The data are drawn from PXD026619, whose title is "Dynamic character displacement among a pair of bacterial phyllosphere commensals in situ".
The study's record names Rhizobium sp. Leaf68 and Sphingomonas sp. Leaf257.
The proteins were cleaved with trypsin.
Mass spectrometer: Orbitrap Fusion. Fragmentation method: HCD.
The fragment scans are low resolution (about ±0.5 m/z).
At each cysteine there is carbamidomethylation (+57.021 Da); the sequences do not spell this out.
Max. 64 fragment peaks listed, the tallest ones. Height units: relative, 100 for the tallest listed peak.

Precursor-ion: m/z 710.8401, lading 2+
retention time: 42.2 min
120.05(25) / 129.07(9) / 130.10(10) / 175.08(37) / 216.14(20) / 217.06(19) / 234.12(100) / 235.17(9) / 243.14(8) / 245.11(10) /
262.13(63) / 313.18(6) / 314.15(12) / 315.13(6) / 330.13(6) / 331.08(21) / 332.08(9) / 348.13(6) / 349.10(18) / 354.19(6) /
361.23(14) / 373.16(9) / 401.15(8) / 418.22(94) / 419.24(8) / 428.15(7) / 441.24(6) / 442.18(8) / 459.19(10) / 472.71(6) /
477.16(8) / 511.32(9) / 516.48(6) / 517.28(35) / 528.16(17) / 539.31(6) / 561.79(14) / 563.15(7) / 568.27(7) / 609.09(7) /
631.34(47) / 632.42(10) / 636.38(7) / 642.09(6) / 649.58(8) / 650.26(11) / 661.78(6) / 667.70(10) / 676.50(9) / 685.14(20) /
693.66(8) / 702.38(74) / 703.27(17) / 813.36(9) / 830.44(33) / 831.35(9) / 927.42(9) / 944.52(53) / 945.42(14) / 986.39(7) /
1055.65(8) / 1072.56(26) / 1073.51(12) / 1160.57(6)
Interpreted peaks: {"175.08": "y1", "361.23": "y2", "418.22": "y3", "517.28": "y4", "631.34": "y5", "702.38": "y6", "830.44": "y7", "944.52": "y8", "472.71": "y8 2+", "1072.56": "y9", "262.13": "b2", "349.10": "b3", "477.16": "b4", "401.15": "y3-NH3", "813.36": "y7-NH3", "927.42": "y8-NH3", "245.11": "b2-NH3", "331.08": "b3-H2O", "459.19": "b4-H2O", "986.39": "b9-NH3", "234.12": "a2", "563.15": "a5", "120.05": "immonium F", "419.24": "y3 M+1", "632.42": "y5 M+1", "703.27": "y6 M+1", "831.35": "y7 M+1", "945.42": "y8 M+1", "1073.51": "y9 M+1"}
Sequence: NFSQNQANVGWR, probability 99%
PTMs: none | Formula: C61H89N21O19 | Calculated monoisotopic mass: 1419.6644 Da | Bond coverage: 10 of 11 | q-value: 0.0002